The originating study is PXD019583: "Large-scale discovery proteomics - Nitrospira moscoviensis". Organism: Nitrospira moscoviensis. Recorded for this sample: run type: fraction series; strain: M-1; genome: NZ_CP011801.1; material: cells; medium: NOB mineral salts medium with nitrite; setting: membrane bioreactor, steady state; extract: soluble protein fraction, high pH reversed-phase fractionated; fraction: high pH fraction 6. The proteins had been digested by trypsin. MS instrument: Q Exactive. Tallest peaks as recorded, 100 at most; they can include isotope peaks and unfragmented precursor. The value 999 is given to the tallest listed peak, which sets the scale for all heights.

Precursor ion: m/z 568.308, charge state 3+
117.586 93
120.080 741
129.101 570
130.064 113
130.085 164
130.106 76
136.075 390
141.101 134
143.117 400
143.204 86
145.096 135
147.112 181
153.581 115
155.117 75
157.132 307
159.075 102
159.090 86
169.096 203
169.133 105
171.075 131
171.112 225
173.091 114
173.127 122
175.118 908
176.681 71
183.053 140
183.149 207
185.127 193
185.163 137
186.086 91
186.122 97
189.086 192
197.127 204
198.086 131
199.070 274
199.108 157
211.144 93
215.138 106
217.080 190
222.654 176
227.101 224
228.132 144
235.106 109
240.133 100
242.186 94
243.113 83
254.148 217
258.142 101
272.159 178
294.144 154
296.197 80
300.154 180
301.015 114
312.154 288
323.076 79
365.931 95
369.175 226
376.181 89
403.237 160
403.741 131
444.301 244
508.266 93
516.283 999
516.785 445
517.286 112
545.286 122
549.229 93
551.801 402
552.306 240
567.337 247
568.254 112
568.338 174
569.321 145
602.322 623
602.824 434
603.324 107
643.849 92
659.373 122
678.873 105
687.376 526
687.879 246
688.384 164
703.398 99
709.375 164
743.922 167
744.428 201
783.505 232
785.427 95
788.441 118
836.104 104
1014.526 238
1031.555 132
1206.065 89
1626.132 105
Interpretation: ESLGLTAPEFVDLRR (confident)
Modifications: none; Formula: C75H123N21O24; Intensity explained: 61%; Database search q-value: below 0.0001; Protein: Band 7 domain-containing protein (NITMOv2_1147, A0A0K2G9F0); Position in protein: 229-243; Species: Nitrospira moscoviensis; Neutral mass: 1701.902 Da
Assigned peaks:
516.283 → y8++
175.118 → y1
120.080 → imm(F)
602.322 → y10++
687.376 → y12++
516.785 → y8++ isotope
602.824 → y10++ isotope
551.801 → y9++
143.117 → int. LG-CO
312.154 → b3-H2O
199.070 → b2-H2O
687.879 → y12++ isotope
444.301 → y3
552.306 → y9++ isotope
1014.526 → y8-NH3
369.175 → b4-H2O
171.112 → int. LG
227.101 → int. PE
254.148 → int. GLT-H2O
197.127 → int. LT-H2O
169.096 → int. AP
744.428 → y13++ isotope
189.086 → a2
217.080 → b2
272.159 → int. GLT
222.654 → y3++
743.922 → y13++
688.384 → y12++ 2nd isotope
403.237 → y6++
199.108 → int. PE-CO
145.096 → int. TA-CO
141.101 → int. AP-CO
1031.555 → y8
403.741 → y6++ isotope
788.441 → y6-NH3
173.091 → int. TA
517.286 → y8++ 2nd isotope
603.324 → y10++ 2nd isotope
215.138 → int. LT
258.142 → int. SLG
240.133 → int. SLG-H2O
376.181 → int. EFV